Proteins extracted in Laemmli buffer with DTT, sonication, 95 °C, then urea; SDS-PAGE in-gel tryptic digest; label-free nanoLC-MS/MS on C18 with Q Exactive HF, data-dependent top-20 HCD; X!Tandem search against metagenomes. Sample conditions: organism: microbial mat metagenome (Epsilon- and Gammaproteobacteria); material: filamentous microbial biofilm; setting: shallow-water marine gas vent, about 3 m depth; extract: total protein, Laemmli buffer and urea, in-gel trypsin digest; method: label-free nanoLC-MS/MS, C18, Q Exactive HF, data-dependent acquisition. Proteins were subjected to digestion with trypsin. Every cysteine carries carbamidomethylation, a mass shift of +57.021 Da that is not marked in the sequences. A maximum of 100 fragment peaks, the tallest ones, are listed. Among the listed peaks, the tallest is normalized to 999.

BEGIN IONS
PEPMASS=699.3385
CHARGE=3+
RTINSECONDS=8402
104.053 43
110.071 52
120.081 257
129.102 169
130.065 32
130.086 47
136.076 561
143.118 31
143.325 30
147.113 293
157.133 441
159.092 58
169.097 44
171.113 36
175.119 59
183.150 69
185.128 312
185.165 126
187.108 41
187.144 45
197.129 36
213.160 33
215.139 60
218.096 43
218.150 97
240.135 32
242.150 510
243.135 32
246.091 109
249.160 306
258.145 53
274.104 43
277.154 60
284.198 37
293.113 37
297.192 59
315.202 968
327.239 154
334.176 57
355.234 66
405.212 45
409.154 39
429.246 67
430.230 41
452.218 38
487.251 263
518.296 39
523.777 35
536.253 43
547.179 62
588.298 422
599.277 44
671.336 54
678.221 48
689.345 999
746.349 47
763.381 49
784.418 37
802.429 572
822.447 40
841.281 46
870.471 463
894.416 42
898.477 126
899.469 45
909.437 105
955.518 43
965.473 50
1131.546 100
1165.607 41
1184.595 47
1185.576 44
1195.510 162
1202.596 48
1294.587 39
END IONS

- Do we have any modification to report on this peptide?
  The answer is no.

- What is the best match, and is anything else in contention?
  ALGLYMNMADDVLTTGDPAK, probability 99%

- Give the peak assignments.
  147.113 → y1
218.150 → y2
315.202 → y3
430.230 → y4
487.251 → y5
588.298 → y6
689.345 → y7
802.429 → y8
1131.546 → y11
1202.596 → y12
185.128 → b2
242.150 → b3
355.234 → b4
518.296 → b5
763.381 → b7
894.416 → b8
1195.510 → b11
1294.587 → b12
129.102 → y1-H2O
130.086 → y1-NH3
297.192 → y3-H2O
671.336 → y7-H2O
784.418 → y8-H2O
746.349 → b7-NH3
157.133 → a2
327.239 → a4
143.118 → LG-CO internal
169.097 → PA internal
171.113 → LG internal
185.165 → VL-CO internal
187.144 → LT-CO internal
197.129 → LT-H2O internal
213.160 → VL internal
215.139 → LT internal
218.096 → MN-CO internal
246.091 → MN internal
249.160 → LY-CO internal
274.104 → TGD internal
277.154 → LY internal
284.198 → LGL internal
334.176 → GLY internal
409.154 → YMN internal
104.053 → immonium M
136.076 → immonium Y

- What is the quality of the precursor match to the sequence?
  Error in ppm: -1.4 (calculated m/z 699.3395).